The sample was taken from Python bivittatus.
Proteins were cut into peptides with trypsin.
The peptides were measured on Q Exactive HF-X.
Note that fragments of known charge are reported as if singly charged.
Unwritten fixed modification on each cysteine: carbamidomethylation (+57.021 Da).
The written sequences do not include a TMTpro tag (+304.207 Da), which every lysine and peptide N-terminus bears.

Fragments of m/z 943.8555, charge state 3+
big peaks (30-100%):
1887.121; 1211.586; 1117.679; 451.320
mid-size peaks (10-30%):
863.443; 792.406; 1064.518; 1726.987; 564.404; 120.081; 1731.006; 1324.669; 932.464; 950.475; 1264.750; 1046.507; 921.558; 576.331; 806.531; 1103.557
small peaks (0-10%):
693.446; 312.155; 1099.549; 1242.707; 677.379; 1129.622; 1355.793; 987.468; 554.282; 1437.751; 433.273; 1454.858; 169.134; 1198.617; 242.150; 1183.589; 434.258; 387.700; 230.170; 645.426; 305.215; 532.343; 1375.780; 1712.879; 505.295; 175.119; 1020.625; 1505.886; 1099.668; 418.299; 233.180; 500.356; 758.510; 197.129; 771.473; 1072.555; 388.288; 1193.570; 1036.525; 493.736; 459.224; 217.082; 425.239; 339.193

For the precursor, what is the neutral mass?
The neutral mass is 2828.545 Da, from (m/z − 1.00728) × 3.

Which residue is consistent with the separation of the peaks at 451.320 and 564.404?
The distance between the peaks is 113.084, which fits the residue mass of leucine or isoleucine (L/I), 113.084.

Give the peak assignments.
451.320: y1
564.404: y2
693.446: y3
806.531: y4
921.558: y5
1020.625: y6
1117.679: y7
1264.750: y8
1505.886: y10
434.258: b1
505.295: b2
576.331: b3
677.379: b4
792.406: b5
863.443: b6
950.475: b7
1064.518: b8
1211.586: b9
1324.669: b10
1437.751: b11
1712.879: b13
1099.668: y7-H2O
1375.780: y9-NH3
932.464: b7-H2O
1046.507: b8-H2O
1193.570: b9-H2O
1036.525: a8
1183.589: a9
169.134: int PV-CO
197.129: int PV
217.082: int TD
242.150: int IQ
312.155: int PVD
425.239: int PVDL
459.224: int FPVD
554.282: int PVDLE
120.081: imm F
305.215: intact tag

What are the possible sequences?
EAATDASNFIIQFPVDLEIK - 0.99

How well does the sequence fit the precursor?
The theoretical value, m/z 943.8558, yields a relative error of -0.4 ppm.

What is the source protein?
Phospholipid scramblase (LOC103048889, A0A9F5MY00), residues 268 to 287.

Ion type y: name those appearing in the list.
y1, y2, y3, y4, y5, y6, y7, y8 and y10.